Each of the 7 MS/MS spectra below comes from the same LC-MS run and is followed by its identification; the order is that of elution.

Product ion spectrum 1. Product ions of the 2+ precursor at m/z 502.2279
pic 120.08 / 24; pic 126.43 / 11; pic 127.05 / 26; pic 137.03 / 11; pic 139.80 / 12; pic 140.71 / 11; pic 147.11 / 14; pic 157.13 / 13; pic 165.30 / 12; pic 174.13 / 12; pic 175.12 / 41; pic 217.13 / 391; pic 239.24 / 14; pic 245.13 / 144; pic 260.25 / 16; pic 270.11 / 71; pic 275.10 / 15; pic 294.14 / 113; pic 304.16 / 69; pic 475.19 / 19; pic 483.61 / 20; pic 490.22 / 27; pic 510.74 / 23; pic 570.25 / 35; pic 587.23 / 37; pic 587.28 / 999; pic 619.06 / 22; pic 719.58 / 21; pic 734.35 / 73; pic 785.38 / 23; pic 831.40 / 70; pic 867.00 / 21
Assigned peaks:
m/z 175.12: y1 +R
m/z 304.16: y2 +E
m/z 490.22: y4 +GE
m/z 587.28: y5 +P
m/z 294.14: y5(2+)
m/z 734.35: y6 +F
m/z 831.40: y7 +P
m/z 270.11: b3 +GDP
m/z 570.25: y5-17
m/z 217.13: internal PF-28
m/z 245.13: internal PF
m/z 120.08: immonium F
First choice: GDPFPGEER [0.99]

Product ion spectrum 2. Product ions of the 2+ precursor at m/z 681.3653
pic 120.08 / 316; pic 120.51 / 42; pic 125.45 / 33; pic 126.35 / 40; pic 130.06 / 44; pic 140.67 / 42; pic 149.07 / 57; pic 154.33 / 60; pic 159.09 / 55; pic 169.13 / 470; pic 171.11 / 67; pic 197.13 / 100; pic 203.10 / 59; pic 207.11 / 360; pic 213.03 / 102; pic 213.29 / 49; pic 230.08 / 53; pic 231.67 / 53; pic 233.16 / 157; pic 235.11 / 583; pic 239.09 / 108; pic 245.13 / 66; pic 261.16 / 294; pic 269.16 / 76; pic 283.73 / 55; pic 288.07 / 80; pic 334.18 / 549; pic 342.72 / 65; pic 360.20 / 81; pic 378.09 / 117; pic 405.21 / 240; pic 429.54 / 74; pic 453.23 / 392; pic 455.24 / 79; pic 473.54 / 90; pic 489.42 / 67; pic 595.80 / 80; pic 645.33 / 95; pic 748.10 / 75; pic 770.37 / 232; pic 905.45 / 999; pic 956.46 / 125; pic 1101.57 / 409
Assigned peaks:
m/z 360.20: y3 +NAR
m/z 645.33: y6 +AVD
m/z 905.45: y8 +PY
m/z 453.23: y8(2+)
m/z 1101.57: y10 +PV
m/z 261.16: b2 +IF
m/z 233.16: a2
m/z 334.18: internal YAV
m/z 120.08: immonium F
First choice: IFPVPYAVDNAR [0.90]

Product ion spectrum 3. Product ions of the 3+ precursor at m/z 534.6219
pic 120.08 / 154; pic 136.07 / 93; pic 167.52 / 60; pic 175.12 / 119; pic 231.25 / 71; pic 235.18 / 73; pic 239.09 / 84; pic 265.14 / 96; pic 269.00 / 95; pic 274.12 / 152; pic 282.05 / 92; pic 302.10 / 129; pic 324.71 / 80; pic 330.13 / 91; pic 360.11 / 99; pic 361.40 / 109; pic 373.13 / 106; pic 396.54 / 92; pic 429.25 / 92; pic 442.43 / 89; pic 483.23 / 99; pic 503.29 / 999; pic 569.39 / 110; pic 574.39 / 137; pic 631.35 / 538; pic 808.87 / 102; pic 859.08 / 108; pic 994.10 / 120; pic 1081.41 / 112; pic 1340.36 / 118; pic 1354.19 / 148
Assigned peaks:
m/z 175.12: y1 +R
m/z 503.29: y5
m/z 631.35: y6 +Q
m/z 330.13: b3 +VDD
m/z 429.25: y4-17
m/z 373.13: internal DDAA
First choice: VDDAALTTAIQGIASR [0.90]

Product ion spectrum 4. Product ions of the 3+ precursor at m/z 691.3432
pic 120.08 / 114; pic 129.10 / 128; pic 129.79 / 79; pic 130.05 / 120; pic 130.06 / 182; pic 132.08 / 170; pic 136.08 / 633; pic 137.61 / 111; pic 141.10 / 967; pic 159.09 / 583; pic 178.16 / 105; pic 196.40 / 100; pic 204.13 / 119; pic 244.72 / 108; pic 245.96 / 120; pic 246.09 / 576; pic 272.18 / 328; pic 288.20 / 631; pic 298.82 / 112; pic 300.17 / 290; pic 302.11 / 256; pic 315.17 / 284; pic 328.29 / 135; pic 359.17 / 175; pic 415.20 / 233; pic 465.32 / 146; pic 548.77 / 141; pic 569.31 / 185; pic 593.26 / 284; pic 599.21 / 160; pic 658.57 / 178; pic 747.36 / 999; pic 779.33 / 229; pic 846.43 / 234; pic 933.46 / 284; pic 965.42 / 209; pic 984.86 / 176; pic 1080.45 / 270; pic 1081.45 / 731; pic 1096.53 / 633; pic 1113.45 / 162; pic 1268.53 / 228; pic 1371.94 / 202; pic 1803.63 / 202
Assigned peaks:
m/z 288.20: y2 +LR
m/z 747.36: y6
m/z 846.43: y7 +V
m/z 933.46: y8 +S
m/z 1096.53: y9 +Y
m/z 548.77: y9(2+)
m/z 246.09: b2 +MN
m/z 359.17: b3 +I
m/z 136.08: immonium Y
First choice: MNIYVGNLAYSVTQDDLR [0.90]

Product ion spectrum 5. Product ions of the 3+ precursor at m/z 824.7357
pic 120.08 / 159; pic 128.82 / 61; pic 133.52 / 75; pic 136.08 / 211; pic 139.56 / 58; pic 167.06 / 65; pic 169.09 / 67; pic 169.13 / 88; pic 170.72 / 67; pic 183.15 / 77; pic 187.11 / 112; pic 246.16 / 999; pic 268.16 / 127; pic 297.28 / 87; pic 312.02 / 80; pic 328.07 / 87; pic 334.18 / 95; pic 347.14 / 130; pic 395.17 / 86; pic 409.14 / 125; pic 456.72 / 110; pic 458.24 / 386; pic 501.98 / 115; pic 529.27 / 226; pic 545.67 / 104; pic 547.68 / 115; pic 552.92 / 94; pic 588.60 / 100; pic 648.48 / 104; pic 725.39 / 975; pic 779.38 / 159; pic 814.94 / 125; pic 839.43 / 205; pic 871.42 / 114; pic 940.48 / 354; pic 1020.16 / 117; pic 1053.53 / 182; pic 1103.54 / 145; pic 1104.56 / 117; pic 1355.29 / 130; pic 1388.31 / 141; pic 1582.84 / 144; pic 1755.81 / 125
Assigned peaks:
m/z 246.16: y2 +AR
m/z 458.24: y4 +PD
m/z 529.27: y5 +A
m/z 725.39: y7 +PV
m/z 839.43: y8 +N
m/z 940.48: y9 +T
m/z 1103.54: y10 +Y
m/z 347.14: b3 +AQM[+15.9949]
m/z 779.38: b7
m/z 268.16: internal PVA
m/z 334.18: internal LYG
m/z 120.08: immonium F
m/z 136.08: immonium Y
First choice: AQM[+15.9949]LYGVIDASGFYTNPVAPDAR [0.90]

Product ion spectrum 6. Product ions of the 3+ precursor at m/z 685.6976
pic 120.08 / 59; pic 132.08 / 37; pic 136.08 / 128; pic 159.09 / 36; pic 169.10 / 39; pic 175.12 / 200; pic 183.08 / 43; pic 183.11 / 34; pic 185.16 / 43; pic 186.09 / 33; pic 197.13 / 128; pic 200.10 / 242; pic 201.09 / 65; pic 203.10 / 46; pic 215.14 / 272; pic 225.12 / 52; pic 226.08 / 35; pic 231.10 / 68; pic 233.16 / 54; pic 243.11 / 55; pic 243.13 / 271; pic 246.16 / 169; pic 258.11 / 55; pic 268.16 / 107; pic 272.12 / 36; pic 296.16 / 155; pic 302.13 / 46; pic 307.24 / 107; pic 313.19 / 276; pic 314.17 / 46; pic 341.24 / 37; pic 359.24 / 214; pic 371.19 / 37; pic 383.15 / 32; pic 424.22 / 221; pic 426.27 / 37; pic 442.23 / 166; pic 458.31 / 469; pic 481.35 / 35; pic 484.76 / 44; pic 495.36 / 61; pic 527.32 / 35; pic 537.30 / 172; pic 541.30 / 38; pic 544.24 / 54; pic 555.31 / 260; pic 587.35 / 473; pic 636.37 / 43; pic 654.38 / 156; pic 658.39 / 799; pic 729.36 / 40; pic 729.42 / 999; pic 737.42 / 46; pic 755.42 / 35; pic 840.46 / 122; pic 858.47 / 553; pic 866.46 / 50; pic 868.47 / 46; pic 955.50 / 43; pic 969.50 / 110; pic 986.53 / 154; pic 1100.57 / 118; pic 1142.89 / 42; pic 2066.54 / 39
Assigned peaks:
m/z 175.12: y1 +R
m/z 246.16: y2 +A
m/z 359.24: y3 +I
m/z 458.31: y4 +V
m/z 587.35: y5 +E
m/z 658.39: y6 +A
m/z 729.42: y7 +A
m/z 858.47: y8 +E
m/z 986.53: y9 +Q
m/z 1100.57: y10 +N
m/z 243.13: b2 +EL
m/z 314.17: b3 +A
m/z 442.23: b4 +Q
m/z 555.31: b5 +I
m/z 654.38: b6 +V
m/z 755.42: b7 +T
m/z 955.50: b9 +EA
m/z 840.46: y8-18
m/z 969.50: y9-17
m/z 484.76: y9-18(2+)
m/z 225.12: b2-18
m/z 296.16: b3-18
m/z 424.22: b4-18
m/z 537.30: b5-18
m/z 636.37: b6-18
m/z 737.42: b7-18
m/z 866.46: b8-18
m/z 215.14: a2
m/z 527.32: a5
m/z 183.08: internal EA-18
m/z 186.09: internal AN
m/z 200.10: internal AQ
m/z 201.09: internal EA
m/z 203.10: internal TE-28
m/z 231.10: internal TE
m/z 243.11: internal NQ
m/z 258.11: internal QE
m/z 272.12: internal EAA
m/z 302.13: internal TEA
m/z 313.19: internal LAQ
m/z 371.19: internal AAEV
m/z 426.27: internal LAQI
First choice: ELAQIVTEANQEAAEVIAR [0.99]

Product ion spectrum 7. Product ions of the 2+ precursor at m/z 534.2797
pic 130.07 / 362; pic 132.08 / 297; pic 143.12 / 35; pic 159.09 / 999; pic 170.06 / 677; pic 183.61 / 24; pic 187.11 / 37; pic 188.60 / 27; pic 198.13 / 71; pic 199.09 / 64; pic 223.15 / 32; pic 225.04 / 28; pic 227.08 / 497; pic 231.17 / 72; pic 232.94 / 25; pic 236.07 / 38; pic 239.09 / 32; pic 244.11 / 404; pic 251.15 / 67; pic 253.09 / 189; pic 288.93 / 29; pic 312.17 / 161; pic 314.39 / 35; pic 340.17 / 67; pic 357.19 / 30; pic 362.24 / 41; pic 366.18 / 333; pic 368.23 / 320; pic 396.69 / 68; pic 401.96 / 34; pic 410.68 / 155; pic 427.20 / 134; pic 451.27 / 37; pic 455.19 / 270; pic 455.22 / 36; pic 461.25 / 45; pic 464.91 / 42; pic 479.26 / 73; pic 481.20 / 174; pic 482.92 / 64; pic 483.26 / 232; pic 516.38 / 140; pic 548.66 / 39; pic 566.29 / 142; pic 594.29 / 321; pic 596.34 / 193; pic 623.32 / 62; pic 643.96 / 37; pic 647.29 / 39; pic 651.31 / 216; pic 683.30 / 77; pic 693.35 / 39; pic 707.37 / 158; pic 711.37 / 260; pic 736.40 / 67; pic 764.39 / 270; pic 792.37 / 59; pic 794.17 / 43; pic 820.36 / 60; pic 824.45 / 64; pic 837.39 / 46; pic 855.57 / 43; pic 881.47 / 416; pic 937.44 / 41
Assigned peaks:
m/z 231.17: y2 +LV
m/z 368.23: y3 +H
m/z 483.26: y4 +D
m/z 596.34: y5 +I
m/z 711.37: y6 +D
m/z 824.45: y7 +L
m/z 881.47: y8 +G
m/z 244.11: b2 +WG
m/z 357.19: b3 +L
m/z 837.39: b7
m/z 693.35: y6-18
m/z 366.18: internal IDH
m/z 479.26: internal IDHL
m/z 481.20: internal DIDH
m/z 159.09: immonium W
First choice: WGLDIDHLV [0.99]

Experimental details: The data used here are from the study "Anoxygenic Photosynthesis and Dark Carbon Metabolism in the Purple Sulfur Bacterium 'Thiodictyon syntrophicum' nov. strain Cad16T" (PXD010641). Sample from Candidatus Thiodictyon syntrophicum str. Cad16. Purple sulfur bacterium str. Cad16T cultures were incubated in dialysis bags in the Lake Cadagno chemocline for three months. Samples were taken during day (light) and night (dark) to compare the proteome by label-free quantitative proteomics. The sample: strain: Cad16T; genome: GCA_002813775.1; material: cells from in situ dialysis bag culture; medium: autotrophic Pfennig's medium II; setting: Lake Cadagno chemocline, in situ. The proteins underwent trypsin digestion. Fragment spectra were generated by HCD and measured on Q Exactive.